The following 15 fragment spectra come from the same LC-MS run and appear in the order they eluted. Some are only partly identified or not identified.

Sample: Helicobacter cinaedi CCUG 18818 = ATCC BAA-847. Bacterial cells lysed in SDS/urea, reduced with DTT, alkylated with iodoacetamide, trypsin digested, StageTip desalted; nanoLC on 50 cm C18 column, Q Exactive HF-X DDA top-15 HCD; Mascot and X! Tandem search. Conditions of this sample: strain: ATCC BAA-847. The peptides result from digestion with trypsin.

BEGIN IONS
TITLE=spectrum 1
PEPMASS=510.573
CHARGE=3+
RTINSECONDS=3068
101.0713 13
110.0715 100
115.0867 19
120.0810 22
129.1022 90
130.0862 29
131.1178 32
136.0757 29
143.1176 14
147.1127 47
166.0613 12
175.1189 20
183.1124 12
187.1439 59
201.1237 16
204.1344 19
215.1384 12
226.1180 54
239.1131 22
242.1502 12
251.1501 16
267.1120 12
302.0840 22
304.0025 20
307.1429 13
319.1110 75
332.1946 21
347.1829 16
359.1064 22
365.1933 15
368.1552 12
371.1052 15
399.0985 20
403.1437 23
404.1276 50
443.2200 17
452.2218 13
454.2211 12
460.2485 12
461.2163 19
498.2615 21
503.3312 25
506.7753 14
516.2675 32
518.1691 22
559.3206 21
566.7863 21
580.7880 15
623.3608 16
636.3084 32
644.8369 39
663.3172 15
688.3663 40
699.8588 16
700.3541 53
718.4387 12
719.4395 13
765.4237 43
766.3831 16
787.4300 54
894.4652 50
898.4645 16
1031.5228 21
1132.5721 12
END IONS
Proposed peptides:
1. HINPSNIC[Carbamidomethyl]ADVC[Carbamidomethyl]K with an M+2 precursor [moderate, 65%]
Interpreted peaks: 147.1127 y1, 307.1429 y2, 251.1501 b2, 365.1933 b3, 663.3172 b6, 129.1022 y1-H2O, 130.0862 y1-NH3, 347.1829 b3-H2O, 110.0715 imm. H

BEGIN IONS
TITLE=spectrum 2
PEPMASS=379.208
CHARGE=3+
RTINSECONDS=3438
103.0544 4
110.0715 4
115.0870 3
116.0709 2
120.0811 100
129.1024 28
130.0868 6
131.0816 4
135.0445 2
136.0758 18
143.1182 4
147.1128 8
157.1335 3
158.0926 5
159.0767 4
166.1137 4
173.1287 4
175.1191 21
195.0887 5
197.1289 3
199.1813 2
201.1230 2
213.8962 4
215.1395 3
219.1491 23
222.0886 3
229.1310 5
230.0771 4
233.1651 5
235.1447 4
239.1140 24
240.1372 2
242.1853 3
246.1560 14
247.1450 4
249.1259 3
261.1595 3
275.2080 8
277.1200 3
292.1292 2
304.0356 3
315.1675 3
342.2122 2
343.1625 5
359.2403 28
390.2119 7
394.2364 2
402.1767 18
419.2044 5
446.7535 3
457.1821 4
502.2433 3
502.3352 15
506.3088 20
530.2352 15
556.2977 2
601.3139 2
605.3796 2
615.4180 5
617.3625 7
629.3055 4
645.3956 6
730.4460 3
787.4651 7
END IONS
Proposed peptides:
1. THYQVFLAR with an M+1 precursor [very high, 99%]
Backbone bonds with an ion: 7 of 8; Order not shown by the fragments: T1-H2
Interpreted peaks: 175.1191 y1, 246.1560 y2, 359.2403 y3, 506.3088 y4, 605.3796 y5, 239.1140 b2, 402.1767 b3, 530.2352 b4, 629.3055 b5, 158.0926 y1-NH3, 229.1310 y2-NH3, 342.2122 y3-NH3, 502.2433 a4, 601.3139 a5, 219.1491 VF-CO internal, 233.1651 FL-CO internal, 247.1450 VF internal, 261.1595 FL internal, 292.1292 YQ internal, 110.0715 imm. H, 120.0811 imm. F, 136.0758 imm. Y

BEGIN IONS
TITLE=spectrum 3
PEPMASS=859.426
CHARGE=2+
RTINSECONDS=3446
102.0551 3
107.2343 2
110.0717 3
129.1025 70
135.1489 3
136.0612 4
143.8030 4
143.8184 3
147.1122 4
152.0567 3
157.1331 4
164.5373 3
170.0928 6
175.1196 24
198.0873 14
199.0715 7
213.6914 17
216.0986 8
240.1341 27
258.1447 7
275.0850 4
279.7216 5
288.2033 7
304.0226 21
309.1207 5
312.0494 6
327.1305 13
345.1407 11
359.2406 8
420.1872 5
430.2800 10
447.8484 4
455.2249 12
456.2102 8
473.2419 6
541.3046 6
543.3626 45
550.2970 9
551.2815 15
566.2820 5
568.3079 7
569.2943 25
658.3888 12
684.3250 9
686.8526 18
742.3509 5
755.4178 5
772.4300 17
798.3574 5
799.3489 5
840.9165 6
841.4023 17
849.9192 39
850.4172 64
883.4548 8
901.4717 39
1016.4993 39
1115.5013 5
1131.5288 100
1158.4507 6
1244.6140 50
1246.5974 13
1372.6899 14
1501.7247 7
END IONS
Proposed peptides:
1. QSEKIDDENDLAAIR with an M+1 precursor [very high, 99%]
Backbone bonds with an ion: 13 of 14; Order not shown by the fragments: Q1-S2
Interpreted peaks: 175.1196 y1, 288.2033 y2, 359.2406 y3, 430.2800 y4, 543.3626 y5, 658.3888 y6, 772.4300 y7, 901.4717 y8, 1016.4993 y9, 1131.5288 y10, 1244.6140 y11, 1372.6899 y12, 686.8526 y12^2+, 216.0986 b2, 345.1407 b3, 473.2419 b4, 883.4548 y8-H2O, 198.0873 b2-H2O, 199.0715 b2-NH3, 327.1305 b3-H2O, 455.2249 b4-H2O, 456.2102 b4-NH3, 568.3079 b5-H2O, 569.2943 b5-NH3, 684.3250 b6-NH3, 798.3574 b7-H2O, 799.3489 b7-NH3, 849.9192 p-H2O^2+, 850.4172 p-NH3^2+, 240.1341 EK-H2O internal, 258.1447 EK internal, 102.0551 imm. E

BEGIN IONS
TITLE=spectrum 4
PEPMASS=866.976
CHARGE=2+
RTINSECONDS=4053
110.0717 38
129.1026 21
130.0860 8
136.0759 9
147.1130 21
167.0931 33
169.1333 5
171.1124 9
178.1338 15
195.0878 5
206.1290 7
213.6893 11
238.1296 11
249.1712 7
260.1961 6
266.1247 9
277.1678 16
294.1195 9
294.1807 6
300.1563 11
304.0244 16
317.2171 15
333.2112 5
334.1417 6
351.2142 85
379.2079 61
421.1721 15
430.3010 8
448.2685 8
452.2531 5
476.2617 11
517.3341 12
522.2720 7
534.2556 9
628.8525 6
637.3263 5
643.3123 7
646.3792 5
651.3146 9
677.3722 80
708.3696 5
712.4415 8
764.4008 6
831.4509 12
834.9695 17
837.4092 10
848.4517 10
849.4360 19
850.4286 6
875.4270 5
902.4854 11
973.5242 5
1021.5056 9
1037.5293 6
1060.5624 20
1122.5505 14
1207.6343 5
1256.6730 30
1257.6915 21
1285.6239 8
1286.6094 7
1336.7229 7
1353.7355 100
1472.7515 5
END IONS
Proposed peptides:
1. IAGHPPVSAANAESLGLK with an M+1 precursor [very high, 99%]
Backbone bonds with an ion: 12 of 17; Order not shown by the fragments: I1-H4, P6-V7, N11-A12
Interpreted peaks: 147.1130 y1, 260.1961 y2, 317.2171 y3, 430.3010 y4, 517.3341 y5, 646.3792 y6, 831.4509 y8, 902.4854 y9, 973.5242 y10, 1060.5624 y11, 1256.6730 y13, 628.8525 y13^2+, 1353.7355 y14, 677.3722 y14^2+, 379.2079 b4, 476.2617 b5, 708.3696 b15^2+, 1472.7515 b16, 129.1026 y1-H2O, 130.0860 y1-NH3, 522.2720 y11-NH3^2+, 1336.7229 y14-NH3, 1285.6239 b14-NH3, 643.3123 b14-NH3^2+, 351.2142 a4, 448.2685 a5, 167.0931 GH-CO internal, 171.1124 LG internal, 195.0878 GH internal, 266.1247 AGH internal, 294.1807 PPV internal, 452.2531 PPVSA internal, 110.0717 imm. H

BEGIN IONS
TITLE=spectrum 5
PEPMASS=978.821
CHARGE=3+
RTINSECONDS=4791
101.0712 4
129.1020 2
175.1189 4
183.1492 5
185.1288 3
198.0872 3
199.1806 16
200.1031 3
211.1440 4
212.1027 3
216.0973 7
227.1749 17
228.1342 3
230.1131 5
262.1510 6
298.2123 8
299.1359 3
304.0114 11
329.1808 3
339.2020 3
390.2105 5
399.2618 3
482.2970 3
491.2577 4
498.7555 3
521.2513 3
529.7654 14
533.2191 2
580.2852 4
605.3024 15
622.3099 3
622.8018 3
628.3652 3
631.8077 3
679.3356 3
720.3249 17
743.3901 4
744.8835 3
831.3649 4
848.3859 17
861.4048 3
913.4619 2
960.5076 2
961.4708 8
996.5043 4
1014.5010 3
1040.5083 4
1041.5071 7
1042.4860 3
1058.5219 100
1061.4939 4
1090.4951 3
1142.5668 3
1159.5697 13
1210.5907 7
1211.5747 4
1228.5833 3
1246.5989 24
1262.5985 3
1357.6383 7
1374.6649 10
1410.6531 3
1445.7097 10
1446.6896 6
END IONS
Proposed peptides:
1. ILATTQDSTTQTNLAQSTPLQDNTQSR with an M+1 precursor [very high, 98%]
Backbone bonds with an ion: 18 of 26; Order not shown by the fragments: T5-Q6, S8-L14
Interpreted peaks: 175.1189 y1, 262.1510 y2, 390.2105 y3, 491.2577 y4, 605.3024 y5, 720.3249 y6, 848.3859 y7, 961.4708 y8, 1058.5219 y9, 529.7654 y9^2+, 1159.5697 y10, 580.2852 y10^2+, 1246.5989 y11, 1374.6649 y12, 1445.7097 y13, 227.1749 b2, 298.2123 b3, 399.2618 b4, 628.3652 b6, 743.3901 b7, 831.3649 y7-NH3, 1040.5083 y9-H2O, 1041.5071 y9-NH3, 521.2513 y9-NH3^2+, 1228.5833 y11-H2O, 482.2970 b5-H2O, 913.4619 b9-H2O, 1014.5010 b10-H2O, 1142.5668 b11-H2O, 199.1806 a2, 183.1492 PL-CO internal, 185.1288 LA internal, 198.0872 TN-H2O internal, 200.1031 AQ internal, 211.1440 PL internal, 212.1027 TQ-H2O internal, 216.0973 TN internal, 228.1342 NL internal, 230.1131 TQ internal, 329.1808 TNL internal, 339.2020 PLQ internal, 101.0712 imm. Q

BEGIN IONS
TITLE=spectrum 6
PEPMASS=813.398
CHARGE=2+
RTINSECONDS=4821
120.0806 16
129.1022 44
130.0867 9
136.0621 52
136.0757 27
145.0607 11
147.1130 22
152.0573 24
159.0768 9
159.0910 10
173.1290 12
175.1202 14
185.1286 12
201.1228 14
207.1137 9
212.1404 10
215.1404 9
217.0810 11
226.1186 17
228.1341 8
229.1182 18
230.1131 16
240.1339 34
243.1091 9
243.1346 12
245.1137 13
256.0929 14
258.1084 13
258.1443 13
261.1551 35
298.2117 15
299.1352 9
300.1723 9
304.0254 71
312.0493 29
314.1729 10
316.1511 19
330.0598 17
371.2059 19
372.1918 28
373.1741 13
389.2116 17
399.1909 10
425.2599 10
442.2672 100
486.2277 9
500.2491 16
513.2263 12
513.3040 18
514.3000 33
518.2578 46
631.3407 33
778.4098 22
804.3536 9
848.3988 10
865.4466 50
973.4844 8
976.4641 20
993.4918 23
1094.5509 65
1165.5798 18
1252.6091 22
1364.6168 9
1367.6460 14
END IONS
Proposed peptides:
1. GSLDSATQSFLEQNK with an M+1 precursor [very high, 99%]
Backbone bonds with an ion: 13 of 14; Order not shown by the fragments: G1-S2
Interpreted peaks: 147.1130 y1, 261.1551 y2, 389.2116 y3, 518.2578 y4, 631.3407 y5, 778.4098 y6, 865.4466 y7, 993.4918 y8, 1094.5509 y9, 1165.5798 y10, 1252.6091 y11, 1367.6460 y12, 145.0607 b2, 258.1443 b3, 373.1741 b4, 1364.6168 b13, 129.1022 y1-H2O, 130.0867 y1-NH3, 371.2059 y3-H2O, 372.1918 y3-NH3, 500.2491 y4-H2O, 976.4641 y8-NH3, 240.1339 b3-H2O, 513.2263 b6-H2O, 159.0768 SA internal, 173.1290 SL-CO internal, 201.1228 SL internal, 215.1404 LE-CO internal, 229.1182 LD internal, 230.1131 TQ internal, 243.1091 QN internal, 243.1346 LE internal, 258.1084 EQ internal, 316.1511 SLD internal, 120.0806 imm. F

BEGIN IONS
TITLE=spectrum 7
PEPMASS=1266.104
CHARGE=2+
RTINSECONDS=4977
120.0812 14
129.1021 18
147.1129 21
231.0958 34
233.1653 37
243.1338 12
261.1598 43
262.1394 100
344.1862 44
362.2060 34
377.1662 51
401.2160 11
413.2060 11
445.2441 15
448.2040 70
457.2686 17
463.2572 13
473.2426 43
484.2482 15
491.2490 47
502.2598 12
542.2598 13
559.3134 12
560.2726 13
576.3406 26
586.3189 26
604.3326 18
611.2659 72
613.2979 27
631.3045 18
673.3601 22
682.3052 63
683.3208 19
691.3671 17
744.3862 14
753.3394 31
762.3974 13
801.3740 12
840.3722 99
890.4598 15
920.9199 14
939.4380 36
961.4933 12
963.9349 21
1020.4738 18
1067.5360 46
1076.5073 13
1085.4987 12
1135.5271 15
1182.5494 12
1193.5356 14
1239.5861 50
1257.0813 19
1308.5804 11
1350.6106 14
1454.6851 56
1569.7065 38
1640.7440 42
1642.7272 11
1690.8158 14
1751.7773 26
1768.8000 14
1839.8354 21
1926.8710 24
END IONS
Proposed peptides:
1. LFTELSAQADSQGDKVSAAYADDK with an M+1 precursor [very high, 99%]
Backbone bonds with an ion: 21 of 23; Order not shown by the fragments: L1-F2, S11-Q12
Interpreted peaks: 147.1129 y1, 262.1394 y2, 377.1662 y3, 448.2040 y4, 611.2659 y5, 682.3052 y6, 753.3394 y7, 840.3722 y8, 939.4380 y9, 1067.5360 y10, 1182.5494 y11, 1239.5861 y12, 1454.6851 y14, 1569.7065 y15, 1640.7440 y16, 1768.8000 y17, 1839.8354 y18, 1926.8710 y19, 963.9349 y19^2+, 1020.4738 y20^2+, 1135.5271 y22^2+, 261.1598 b2, 362.2060 b3, 491.2490 b4, 604.3326 b5, 691.3671 b6, 762.3974 b7, 890.4598 b8, 961.4933 b9, 1690.8158 b16, 129.1021 y1-H2O, 1350.6106 y13-NH3, 1751.7773 y17-NH3, 473.2426 b4-H2O, 586.3189 b5-H2O, 673.3601 b6-H2O, 744.3862 b7-H2O, 233.1653 a2, 463.2572 a4, 576.3406 a5, 1257.0813 p-NH3^2+, 231.0958 TE internal, 243.1338 EL internal, 120.0812 imm. F

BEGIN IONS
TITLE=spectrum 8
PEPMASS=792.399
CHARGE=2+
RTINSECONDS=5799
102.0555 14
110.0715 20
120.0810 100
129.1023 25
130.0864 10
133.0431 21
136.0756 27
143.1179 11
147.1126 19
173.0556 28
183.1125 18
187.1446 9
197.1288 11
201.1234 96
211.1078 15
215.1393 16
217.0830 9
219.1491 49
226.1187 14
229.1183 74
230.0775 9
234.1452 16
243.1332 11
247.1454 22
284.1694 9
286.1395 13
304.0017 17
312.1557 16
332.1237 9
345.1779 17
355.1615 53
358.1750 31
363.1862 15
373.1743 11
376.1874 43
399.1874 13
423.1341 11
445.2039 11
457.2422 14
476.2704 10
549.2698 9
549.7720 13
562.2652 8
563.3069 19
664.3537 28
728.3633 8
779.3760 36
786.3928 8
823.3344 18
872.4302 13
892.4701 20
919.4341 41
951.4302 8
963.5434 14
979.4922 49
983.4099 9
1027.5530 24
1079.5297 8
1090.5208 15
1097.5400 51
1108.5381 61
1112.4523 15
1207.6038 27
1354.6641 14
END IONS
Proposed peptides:
1. EVFVESIDTSLESK with an M+1 precursor [very high, 99%]
Backbone bonds with an ion: 12 of 13; Order not shown by the fragments: E1-V2
Interpreted peaks: 147.1126 y1, 234.1452 y2, 363.1862 y3, 476.2704 y4, 563.3069 y5, 664.3537 y6, 779.3760 y7, 892.4701 y8, 979.4922 y9, 1108.5381 y10, 1207.6038 y11, 1354.6641 y12, 229.1183 b2, 376.1874 b3, 919.4341 b8, 129.1023 y1-H2O, 130.0864 y1-NH3, 345.1779 y3-H2O, 1090.5208 y10-H2O, 211.1078 b2-H2O, 358.1750 b3-H2O, 457.2422 b4-H2O, 786.3928 b7-H2O, 102.0555 a1, 201.1234 a2, 215.1393 LE-CO internal, 217.0830 ES internal, 219.1491 VF-CO internal, 243.1332 LE internal, 247.1454 VF internal, 120.0810 imm. F

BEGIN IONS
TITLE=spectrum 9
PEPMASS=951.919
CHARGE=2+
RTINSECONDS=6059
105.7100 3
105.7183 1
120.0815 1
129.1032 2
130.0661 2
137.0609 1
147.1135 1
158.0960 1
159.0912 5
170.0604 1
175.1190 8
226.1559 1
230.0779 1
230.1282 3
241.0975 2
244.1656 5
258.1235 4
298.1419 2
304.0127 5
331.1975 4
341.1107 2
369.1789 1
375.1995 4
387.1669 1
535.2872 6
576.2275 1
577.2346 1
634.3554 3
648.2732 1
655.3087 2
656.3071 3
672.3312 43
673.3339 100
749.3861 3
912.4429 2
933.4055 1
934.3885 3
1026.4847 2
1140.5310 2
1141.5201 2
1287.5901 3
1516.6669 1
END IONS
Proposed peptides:
1. WAEN[Deamidated]NFNNYDVGFSPK [low, 45%]
2. WAENN[Deamidated]FNNYDVGFSPK [low, 40%]
Interpreted peaks for the leading candidate: 147.1135 y1, 244.1656 y2, 331.1975 y3, 535.2872 y5, 634.3554 y6, 749.3861 y7, 912.4429 y8, 1026.4847 y9, 1140.5310 y10, 1287.5901 y11, 1516.6669 y13, 258.1235 b2, 387.1669 b3, 129.1032 y1-H2O, 226.1559 y2-H2O, 230.1282 a2, 120.0815 imm. F, 159.0912 imm. W

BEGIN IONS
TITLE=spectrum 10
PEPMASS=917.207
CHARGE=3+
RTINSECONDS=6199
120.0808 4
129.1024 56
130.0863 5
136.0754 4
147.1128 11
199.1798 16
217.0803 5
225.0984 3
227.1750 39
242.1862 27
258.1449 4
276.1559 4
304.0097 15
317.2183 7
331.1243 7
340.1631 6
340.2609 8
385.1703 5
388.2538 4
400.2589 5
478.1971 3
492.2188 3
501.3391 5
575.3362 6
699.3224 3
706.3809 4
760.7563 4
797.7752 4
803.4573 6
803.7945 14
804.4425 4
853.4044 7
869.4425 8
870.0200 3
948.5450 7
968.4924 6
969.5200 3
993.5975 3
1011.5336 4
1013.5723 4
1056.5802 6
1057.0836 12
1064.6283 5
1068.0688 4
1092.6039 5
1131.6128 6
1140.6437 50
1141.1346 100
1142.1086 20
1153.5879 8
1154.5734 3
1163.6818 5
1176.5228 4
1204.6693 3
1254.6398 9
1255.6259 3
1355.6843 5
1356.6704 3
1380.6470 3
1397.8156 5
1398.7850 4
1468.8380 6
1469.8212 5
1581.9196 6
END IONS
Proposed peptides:
1. ILLKPASEGTGVIAGGSTRPVIELAGIK with an M+2 precursor [high, 90%]
Backbone bonds with an ion: 12 of 27; Order not shown by the fragments: P5-A6, S7-E8, G9-V12, G15-E23, G26-I27
Interpreted peaks: 147.1128 y1, 317.2183 y3, 388.2538 y4, 501.3391 y5, 1397.8156 y14, 1468.8380 y15, 1581.9196 y16, 948.5450 y20^2+, 1056.5802 y22^2+, 1140.6437 y24^2+, 1204.6693 y25^2+, 803.4573 y25^3+, 227.1750 b2, 340.2609 b3, 129.1024 y1-H2O, 130.0863 y1-NH3, 242.1862 y2-H2O, 1131.6128 y24-H2O^2+, 575.3362 b12-NH3^2+, 199.1798 a2, 258.1449 TGV internal, 385.1703 PASE internal, 803.7945 y25^3+ iso1, 1057.0836 y22^2+ iso1

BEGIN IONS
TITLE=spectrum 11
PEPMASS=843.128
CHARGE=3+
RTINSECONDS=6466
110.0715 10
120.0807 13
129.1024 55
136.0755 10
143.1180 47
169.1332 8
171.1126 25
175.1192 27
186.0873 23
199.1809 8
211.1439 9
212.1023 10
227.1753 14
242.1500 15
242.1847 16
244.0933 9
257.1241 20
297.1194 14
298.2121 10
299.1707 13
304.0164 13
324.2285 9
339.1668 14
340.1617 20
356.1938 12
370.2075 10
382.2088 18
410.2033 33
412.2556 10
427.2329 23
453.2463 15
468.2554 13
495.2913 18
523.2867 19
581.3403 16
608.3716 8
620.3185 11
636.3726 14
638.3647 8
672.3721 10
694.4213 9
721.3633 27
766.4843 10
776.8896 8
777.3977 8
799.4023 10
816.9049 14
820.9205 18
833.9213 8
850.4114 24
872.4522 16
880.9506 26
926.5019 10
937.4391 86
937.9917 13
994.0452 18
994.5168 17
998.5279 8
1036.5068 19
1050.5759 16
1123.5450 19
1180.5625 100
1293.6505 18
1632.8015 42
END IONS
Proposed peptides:
1. GIANAILIKPNQIGSVSETMQSVR with an M+1 precursor [very high, 99%]
Backbone bonds with an ion: 16 of 23; Order not shown by the fragments: G1-I2, P10-Q12, M20-V23
Interpreted peaks: 175.1192 y1, 620.3185 y5, 721.3633 y6, 850.4114 y7, 937.4391 y8, 1036.5068 y9, 1123.5450 y10, 1180.5625 y11, 1293.6505 y12, 1632.8015 y15, 816.9049 y15^2+, 880.9506 y16^2+, 994.0452 y18^2+, 1050.5759 y19^2+, 171.1126 b2, 242.1500 b3, 356.1938 b4, 427.2329 b5, 766.4843 b8, 339.1668 b4-NH3, 410.2033 b5-NH3, 523.2867 b6-NH3, 636.3726 b7-NH3, 608.3716 b12-H2O^2+, 143.1180 a2, 186.0873 AN internal, 199.1809 IL-CO internal, 212.1023 PN internal, 227.1753 IL internal, 242.1847 IK internal, 257.1241 ANA internal, 298.2121 AIL internal, 299.1707 IAN internal, 340.1617 PNQ internal, 370.2075 IANA internal, 412.2556 NAIL internal, 453.2463 PNQI internal, 468.2554 KPNQ internal

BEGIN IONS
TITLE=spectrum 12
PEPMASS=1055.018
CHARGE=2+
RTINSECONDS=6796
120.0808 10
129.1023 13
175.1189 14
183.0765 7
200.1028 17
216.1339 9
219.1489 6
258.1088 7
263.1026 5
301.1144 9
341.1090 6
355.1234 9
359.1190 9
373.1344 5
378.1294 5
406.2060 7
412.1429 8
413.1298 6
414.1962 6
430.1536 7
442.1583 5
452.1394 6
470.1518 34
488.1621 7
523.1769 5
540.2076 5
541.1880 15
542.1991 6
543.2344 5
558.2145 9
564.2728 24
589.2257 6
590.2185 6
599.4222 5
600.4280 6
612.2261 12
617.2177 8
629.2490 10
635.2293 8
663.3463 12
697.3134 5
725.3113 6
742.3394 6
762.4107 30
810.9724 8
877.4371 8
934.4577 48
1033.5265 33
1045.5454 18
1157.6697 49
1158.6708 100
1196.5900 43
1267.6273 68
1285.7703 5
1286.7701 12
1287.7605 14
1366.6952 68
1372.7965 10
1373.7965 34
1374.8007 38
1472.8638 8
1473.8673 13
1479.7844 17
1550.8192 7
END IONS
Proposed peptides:
1. AQEN[Deamidated]NAIVAYVGDVVGTGSSR with an M+1 precursor [low, 60%]
2. AQENN[Deamidated]AIVAYVGDVVGTGSSR with an M+1 precursor [very low, 30%]
Interpreted peaks for the leading candidate: 175.1189 y1, 406.2060 y4, 564.2728 y6, 663.3463 y7, 762.4107 y8, 877.4371 y9, 934.4577 y10, 1033.5265 y11, 1196.5900 y12, 1267.6273 y13, 1366.6952 y14, 1479.7844 y15, 1550.8192 y16, 200.1028 b2, 558.2145 b5, 629.2490 b6, 742.3394 b7, 183.0765 b2-NH3, 540.2076 b5-H2O, 541.1880 b5-NH3, 612.2261 b6-NH3, 725.3113 b7-NH3, 258.1088 QE internal, 301.1144 N[Deamidated]NA internal, 341.1090 EN[Deamidated]N-H2O internal, 355.1234 QEN[Deamidated]-H2O internal, 359.1190 EN[Deamidated]N internal, 373.1344 QEN[Deamidated] internal, 414.1962 N[Deamidated]NAI internal, 430.1536 EN[Deamidated]NA internal

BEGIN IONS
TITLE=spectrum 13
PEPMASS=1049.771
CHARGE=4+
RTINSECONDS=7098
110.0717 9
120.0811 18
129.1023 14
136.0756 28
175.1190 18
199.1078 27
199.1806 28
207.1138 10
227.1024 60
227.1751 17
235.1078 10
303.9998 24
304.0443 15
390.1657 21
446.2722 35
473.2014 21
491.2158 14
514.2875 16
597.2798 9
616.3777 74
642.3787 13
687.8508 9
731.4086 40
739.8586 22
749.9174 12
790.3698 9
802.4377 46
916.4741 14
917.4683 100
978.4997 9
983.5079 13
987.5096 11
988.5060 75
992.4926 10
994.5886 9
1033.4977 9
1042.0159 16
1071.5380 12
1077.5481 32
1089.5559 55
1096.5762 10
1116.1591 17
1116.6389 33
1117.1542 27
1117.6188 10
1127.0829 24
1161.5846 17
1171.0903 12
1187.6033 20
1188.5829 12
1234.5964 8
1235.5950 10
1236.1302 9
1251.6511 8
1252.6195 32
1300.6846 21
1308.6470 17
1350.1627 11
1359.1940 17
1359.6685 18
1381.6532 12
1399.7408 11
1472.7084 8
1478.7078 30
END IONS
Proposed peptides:
1. IIADTKPDEIYNLAAMSHVAVSFETPEYTAN[Deamidated]ADGIGTLR with an M+1 precursor [high, 90%]
Backbone bonds with an ion: 21 of 38; Order not shown by the fragments: A3-T5, P7-E9, Y11-H18, S22-E24, G34-I35, G36-L38
Interpreted peaks: 175.1190 y1, 446.2722 y4, 616.3777 y6, 731.4086 y7, 802.4377 y8, 917.4683 y9, 988.5060 y10, 1089.5559 y11, 1252.6195 y12, 1381.6532 y13, 1478.7078 y14, 739.8586 y14^2+, 790.3698 y15^2+, 1071.5380 y30^3+, 227.1751 b2, 514.2875 b5, 642.3787 b6, 983.5079 b9, 1096.5762 b10, 992.4926 b18^2+, 1042.0159 b19^2+, 1077.5481 b20^2+, 1127.0829 b21^2+, 1308.6470 b24^2+, 1359.1940 b25^2+, 1234.5964 y12-H2O, 1235.5950 y12-NH3, 1161.5846 b22-H2O^2+, 1350.1627 b25-H2O^2+, 199.1806 a2, 199.1078 TP internal, 207.1138 SF-CO internal, 227.1024 PE internal, 235.1078 SF internal, 390.1657 PEY internal, 491.2158 TPEY internal, 110.0717 imm. H, 120.0811 imm. F, 136.0756 imm. Y

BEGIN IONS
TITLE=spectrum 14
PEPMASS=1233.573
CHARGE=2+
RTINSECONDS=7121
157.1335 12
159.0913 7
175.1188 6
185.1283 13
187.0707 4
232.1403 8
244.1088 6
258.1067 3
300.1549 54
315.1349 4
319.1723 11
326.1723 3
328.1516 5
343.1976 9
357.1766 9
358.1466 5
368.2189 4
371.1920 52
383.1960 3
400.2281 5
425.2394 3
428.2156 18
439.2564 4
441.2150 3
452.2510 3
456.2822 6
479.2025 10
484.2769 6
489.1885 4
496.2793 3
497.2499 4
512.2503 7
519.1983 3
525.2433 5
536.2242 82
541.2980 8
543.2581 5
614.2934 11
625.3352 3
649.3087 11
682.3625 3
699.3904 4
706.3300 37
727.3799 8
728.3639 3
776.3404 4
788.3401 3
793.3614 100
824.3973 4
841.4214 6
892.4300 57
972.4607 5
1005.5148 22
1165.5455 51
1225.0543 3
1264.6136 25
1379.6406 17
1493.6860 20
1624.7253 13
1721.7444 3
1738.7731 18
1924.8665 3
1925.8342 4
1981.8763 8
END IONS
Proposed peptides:
1. AIDALGWNMNDVC[Carbamidomethyl]IVSGIGC[Carbamidomethyl]SGR with an M+1 precursor [very high, 99%]
Backbone bonds with an ion: 21 of 22; Order not shown by the fragments: A1-I2
Interpreted peaks: 175.1188 y1, 232.1403 y2, 319.1723 y3, 479.2025 y4, 536.2242 y5, 649.3087 y6, 706.3300 y7, 793.3614 y8, 892.4300 y9, 1005.5148 y10, 1165.5455 y11, 1264.6136 y12, 1379.6406 y13, 1493.6860 y14, 1624.7253 y15, 1738.7731 y16, 1981.8763 y18, 185.1283 b2, 300.1549 b3, 371.1920 b4, 484.2769 b5, 541.2980 b6, 727.3799 b7, 841.4214 b8, 972.4607 b9, 519.1983 y5-NH3, 776.3404 y8-NH3, 1721.7444 y16-NH3, 824.3973 b8-NH3, 157.1335 a2, 343.1976 a4, 456.2822 a5, 187.0707 DA internal, 244.1088 GW internal, 357.1766 DALG internal, 489.1885 GWNM internal, 159.0913 imm. W

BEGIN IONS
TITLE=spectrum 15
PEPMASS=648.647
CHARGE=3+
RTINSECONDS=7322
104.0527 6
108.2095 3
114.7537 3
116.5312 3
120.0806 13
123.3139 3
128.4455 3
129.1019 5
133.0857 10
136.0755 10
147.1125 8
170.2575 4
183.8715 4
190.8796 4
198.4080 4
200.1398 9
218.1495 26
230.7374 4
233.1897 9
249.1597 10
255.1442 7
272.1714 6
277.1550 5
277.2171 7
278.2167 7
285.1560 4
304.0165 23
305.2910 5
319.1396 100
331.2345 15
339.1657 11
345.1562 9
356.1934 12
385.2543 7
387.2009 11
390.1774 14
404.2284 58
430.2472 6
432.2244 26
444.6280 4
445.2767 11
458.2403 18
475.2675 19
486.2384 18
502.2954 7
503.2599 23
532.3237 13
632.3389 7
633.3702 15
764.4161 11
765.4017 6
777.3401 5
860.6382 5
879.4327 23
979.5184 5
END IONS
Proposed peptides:
1. YLTGDN[Deamidated]GMLVDMTFLPR [high, 90%]
Backbone bonds with an ion: 7 of 16; Order not shown by the fragments: Y1-L2, T3-V10, P16-R17
Interpreted peaks: 272.1714 y2, 385.2543 y3, 532.3237 y4, 633.3702 y5, 764.4161 y6, 879.4327 y7, 277.1550 b2, 255.1442 y2-NH3, 249.1597 a2, 104.0527 imm. M, 120.0806 imm. F, 136.0755 imm. Y